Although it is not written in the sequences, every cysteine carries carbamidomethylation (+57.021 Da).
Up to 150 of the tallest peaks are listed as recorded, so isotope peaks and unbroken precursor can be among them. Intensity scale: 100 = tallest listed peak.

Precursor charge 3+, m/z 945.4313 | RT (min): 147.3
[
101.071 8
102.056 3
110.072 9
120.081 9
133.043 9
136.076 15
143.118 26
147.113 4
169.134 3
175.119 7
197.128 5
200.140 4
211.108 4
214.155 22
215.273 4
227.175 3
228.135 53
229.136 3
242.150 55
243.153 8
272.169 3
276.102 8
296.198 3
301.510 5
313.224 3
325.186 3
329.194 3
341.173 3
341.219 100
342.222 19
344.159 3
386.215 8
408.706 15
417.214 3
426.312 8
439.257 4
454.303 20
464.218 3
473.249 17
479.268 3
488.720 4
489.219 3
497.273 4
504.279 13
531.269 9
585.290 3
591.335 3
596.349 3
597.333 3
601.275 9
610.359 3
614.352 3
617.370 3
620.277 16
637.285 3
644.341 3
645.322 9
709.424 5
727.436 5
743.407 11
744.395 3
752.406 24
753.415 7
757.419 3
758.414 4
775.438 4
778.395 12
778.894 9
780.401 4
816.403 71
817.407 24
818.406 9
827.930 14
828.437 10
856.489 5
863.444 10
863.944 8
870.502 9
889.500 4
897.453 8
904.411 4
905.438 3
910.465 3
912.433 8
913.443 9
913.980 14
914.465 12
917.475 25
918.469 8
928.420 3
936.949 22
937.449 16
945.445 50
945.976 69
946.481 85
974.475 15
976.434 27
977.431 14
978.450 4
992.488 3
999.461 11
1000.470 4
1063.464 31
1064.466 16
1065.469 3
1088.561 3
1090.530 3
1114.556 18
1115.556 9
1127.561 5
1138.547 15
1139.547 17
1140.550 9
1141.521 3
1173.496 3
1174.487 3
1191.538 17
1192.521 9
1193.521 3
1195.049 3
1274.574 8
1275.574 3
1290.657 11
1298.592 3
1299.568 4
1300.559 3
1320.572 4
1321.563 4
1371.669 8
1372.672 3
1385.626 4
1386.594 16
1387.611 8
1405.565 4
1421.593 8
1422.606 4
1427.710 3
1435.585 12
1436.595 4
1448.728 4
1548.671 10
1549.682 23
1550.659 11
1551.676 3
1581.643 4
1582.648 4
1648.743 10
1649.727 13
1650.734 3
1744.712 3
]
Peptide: INLIYGTISDYCTEQSCPVM(+15.99)SGGPR
Chance of being right: 99%
Precursor mass error: -0.0 ppm
Matched intensity: 39%
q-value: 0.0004
From protein: MOB kinase activator 3A (MOB3A, A0A1D5PZY9)
Taxon: Gallus gallus
Ions assigned: b3 (341.219), y8 (816.403), b2 (228.135), y10 (1063.464), y9 (976.434), y8 M+1 (817.407), y8-CH4SO (752.406), b4 (454.303), b3 M+1 (342.222), y5 (473.249), y11 (1191.538), y6 (620.277), y10 M+1 (1064.466), y8++ (408.706), immonium Y (136.076), y9 M+1 (977.431), int(NLIY) (504.279), b8-H2O (870.502), immonium C(cam) (133.043), y8 M+2 (818.406), y9-CH4SO M+1 (913.443), y9-CH4SO (912.433), y4 (386.215), immonium Q (101.071), y1 (175.119), y8-CH4SO M+1 (753.415), y14 (1581.643), a2 (200.140), b2-NH3 (211.108), b7 (775.438), y9++ (488.720), b7-NH3 (758.414), y12 (1320.572), y14 M+1 (1582.648), y10 M+2 (1065.469), y3 (329.194), y15 (1744.712), y9++ M+1 (489.219), b7-H2O (757.419), immonium E (102.056), b2 M+1 (229.136), y2 (272.169), a3 (313.224), b5 (617.370)

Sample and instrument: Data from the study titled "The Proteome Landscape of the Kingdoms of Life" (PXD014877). Sample conditions: organism: Gallus gallus; fraction: high-pH fraction 7. Enzyme used for proteolysis: trypsin. Instrument = Q Exactive; fragmentation = HCD.